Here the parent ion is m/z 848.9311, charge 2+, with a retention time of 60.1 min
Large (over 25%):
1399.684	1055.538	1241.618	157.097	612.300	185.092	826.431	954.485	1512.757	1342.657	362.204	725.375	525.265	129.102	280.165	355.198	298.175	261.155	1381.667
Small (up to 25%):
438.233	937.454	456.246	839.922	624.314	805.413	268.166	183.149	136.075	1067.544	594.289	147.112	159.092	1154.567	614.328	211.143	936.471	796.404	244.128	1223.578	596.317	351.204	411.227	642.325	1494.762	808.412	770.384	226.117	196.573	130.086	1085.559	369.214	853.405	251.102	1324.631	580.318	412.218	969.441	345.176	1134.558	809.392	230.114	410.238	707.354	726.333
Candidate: SPLGTWTQTLSYTNK - 0.99
Monoisotopic mass: 1695.8468 Da
Species: Sordaria macrospora
Residues the ladder does not order: none
Labelled peaks: 129.102 [y1-H2O], 130.086 [y1-NH3], 136.075 [imm. Y], 147.112 [y1], 157.097 [a2], 159.092 [imm. W], 183.149 [internal PL-CO], 185.092 [b2], 211.143 [internal PL], 230.114 [internal TQ], 244.128 [y2-NH3], 251.102 [internal SY], 261.155 [y2], 268.166 [internal PLG], 280.165 [b3-H2O], 298.175 [b3], 345.176 [y3-NH3], 355.198 [b4], 362.204 [y3], 369.214 [internal PLGT], 438.233 [b5-H2O], 456.246 [b5], 525.265 [y4], 594.289 [y5-H2O], 612.300 [y5], 614.328 [a6], 624.314 [b6-H2O], 642.325 [b6], 725.375 [y6], 796.404 [y14-H2O++], 805.413 [y14++], 808.412 [y7-H2O], 809.392 [y7-NH3], 826.431 [y7], 839.922 [precursor-H2O++], 936.471 [y8-H2O], 937.454 [y8-NH3], 954.485 [y8], 1055.538 [y9], 1067.544 [b10-H2O], 1085.559 [b10], 1154.567 [b11-H2O], 1241.618 [y10], 1342.657 [y11], 1381.667 [y12-H2O], 1399.684 [y12], 1494.762 [y13-H2O], 1512.757 [y13]

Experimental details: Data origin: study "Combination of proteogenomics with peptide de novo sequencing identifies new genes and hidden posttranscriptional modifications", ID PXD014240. Species sampled: Sordaria macrospora. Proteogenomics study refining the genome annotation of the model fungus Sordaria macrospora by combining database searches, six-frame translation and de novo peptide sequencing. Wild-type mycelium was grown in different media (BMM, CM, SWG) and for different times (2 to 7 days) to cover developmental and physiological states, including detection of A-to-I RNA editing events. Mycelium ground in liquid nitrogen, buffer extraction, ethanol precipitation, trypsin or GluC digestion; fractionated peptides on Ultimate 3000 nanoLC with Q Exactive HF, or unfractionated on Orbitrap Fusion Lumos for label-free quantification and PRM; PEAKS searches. Conditions of this sample: strain: R19027 (wild type); genotype: wild type; genome: PRJNA391581; material: mycelium; time: 7 days; medium: BMM liquid medium; method: trypsin digestion, pH 8. The peptides result from digestion with trypsin.